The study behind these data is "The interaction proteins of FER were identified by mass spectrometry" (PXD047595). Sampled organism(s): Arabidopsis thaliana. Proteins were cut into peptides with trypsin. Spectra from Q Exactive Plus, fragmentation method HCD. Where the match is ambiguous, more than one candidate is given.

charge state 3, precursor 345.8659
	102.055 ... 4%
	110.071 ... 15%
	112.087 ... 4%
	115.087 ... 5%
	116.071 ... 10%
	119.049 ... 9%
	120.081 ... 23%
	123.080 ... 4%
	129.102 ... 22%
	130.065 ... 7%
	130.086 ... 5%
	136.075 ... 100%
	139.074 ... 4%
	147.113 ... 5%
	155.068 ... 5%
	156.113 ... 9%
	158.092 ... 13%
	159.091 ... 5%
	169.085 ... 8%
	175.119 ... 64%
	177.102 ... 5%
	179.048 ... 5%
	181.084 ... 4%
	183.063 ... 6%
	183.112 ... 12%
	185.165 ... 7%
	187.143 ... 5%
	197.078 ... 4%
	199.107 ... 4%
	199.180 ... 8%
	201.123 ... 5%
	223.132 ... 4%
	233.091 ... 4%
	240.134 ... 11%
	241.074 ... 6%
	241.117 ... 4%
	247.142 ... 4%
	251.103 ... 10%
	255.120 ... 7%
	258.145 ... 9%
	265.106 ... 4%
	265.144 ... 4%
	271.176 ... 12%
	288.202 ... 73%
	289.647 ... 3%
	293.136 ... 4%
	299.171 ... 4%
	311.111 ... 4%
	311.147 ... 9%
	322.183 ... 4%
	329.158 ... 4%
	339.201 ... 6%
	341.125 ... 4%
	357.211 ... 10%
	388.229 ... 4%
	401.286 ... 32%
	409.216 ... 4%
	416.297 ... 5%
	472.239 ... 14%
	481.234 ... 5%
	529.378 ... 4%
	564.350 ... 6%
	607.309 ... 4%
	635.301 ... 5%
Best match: KEVDYLLR
ID confidence: 50%
Could also be: KEVDYLIR [50%]
Leucine and isoleucine cannot be told apart here.
Peak assignments, assuming the first: y1 (175.119) | y2 (288.202) | y3 (401.286) | y4 (564.350) | b2 (258.145) | b3 (357.211) | b4 (472.239) | b5 (635.301) | y1-NH3 (158.092) | y2-NH3 (271.176) | b2-H2O (240.134) | b2-NH3 (241.117) | b3-H2O (339.201) | a5 (607.309) | imm(E) (102.055) | imm(R-NH3) (112.087) | imm(Y) (136.075)